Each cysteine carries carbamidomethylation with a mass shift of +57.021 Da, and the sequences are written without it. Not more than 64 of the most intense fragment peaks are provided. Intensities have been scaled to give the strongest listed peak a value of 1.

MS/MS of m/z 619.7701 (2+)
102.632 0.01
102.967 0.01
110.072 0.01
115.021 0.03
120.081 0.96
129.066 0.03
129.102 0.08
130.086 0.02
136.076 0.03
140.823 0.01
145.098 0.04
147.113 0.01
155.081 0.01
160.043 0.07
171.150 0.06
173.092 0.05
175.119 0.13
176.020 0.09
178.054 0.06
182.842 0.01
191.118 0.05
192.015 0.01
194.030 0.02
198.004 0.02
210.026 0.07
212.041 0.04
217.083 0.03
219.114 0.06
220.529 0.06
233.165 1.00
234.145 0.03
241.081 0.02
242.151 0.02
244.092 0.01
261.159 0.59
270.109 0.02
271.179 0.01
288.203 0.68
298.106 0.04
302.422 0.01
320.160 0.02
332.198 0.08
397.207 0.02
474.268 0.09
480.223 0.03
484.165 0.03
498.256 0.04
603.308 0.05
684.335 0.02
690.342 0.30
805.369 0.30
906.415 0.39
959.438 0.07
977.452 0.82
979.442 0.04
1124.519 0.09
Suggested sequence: [Gln->pyro-Glu]-QEGADAWTYSK - 90%
Formula: C55H75N13O20
Calculated mass: 1237.5251 Da
Error: +0.4 ppm
Explained intensity: 5%
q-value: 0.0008
Neutral mass: 1237.526 Da
Order not fixed by the main ion series: Q1-E2, A4-D5
Assigned peaks:
129.102 y(1)-H2O
130.086 y(1)-NH3
136.076 imm Y
147.113 y(1)
234.145 y(2)
241.081 b(2)
270.109 a(3)
298.106 b(3)
397.207 y(3)
484.165 b(5)
498.256 y(4)
684.335 y(5)

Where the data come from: Proteolytic enzyme: trypsin. For these measurements the instrument was Orbitrap Fusion. Where isotope peaks gave a fragment's charge, it was converted to its singly charged m/z.